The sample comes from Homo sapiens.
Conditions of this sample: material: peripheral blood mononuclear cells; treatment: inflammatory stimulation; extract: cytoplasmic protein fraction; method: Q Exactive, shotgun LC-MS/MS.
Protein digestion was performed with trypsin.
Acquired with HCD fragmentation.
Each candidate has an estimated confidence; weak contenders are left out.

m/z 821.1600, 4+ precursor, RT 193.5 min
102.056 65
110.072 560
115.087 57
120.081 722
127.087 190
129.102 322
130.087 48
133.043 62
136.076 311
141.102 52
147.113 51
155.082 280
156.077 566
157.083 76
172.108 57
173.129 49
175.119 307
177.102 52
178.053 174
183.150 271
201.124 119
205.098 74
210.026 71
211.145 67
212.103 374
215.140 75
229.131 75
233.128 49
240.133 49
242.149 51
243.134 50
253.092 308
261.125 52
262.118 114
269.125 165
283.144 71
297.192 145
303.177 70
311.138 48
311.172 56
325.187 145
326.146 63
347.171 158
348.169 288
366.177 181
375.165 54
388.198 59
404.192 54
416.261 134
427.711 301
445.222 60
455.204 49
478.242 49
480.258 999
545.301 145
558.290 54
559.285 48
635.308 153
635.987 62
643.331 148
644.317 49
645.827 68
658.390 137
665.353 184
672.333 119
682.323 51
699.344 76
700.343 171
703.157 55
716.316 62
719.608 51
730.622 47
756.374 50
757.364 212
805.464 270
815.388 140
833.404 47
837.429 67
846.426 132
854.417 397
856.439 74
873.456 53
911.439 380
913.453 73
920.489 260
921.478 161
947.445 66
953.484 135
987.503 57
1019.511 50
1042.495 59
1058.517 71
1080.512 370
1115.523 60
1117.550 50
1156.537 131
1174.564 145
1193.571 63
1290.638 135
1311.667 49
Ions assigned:
102.056,immonium E
110.072,immonium H
120.081,immonium F
133.043,immonium C(cam)
136.076,immonium Y
175.119,y1
253.092,b2
303.177,y2
348.169,b3-H2O
366.177,b3
416.261,y3
445.222,b4-H2O
545.301,y4
558.290,b9 2+
645.827,y10 2+
658.390,y5
665.353,b11 2+
805.464,y6
837.429,b14-NH3 2+
920.489,y7
987.503,b17-H2O 2+
1080.512,y8
1193.571,y20-NH3 2+
1290.638,y10
Assignment: HDLPPYRVHLTPYTVDSPIC(cam)DFLELQR, very likely
Modifications: carbamidomethylation on C20
Calculated mass: 3280.6339 Da
Matched intensity: 34%
Backbone bonds with an ion: 13 of 26
From protein: Cell cycle and apoptosis regulator protein 2 (CCAR2, Q8N163)
Residues: 219-245
Species: Homo sapiens
Order not shown by the fragments: H1-D2, P4-H9, L10-T11, P12-S17, P18-I19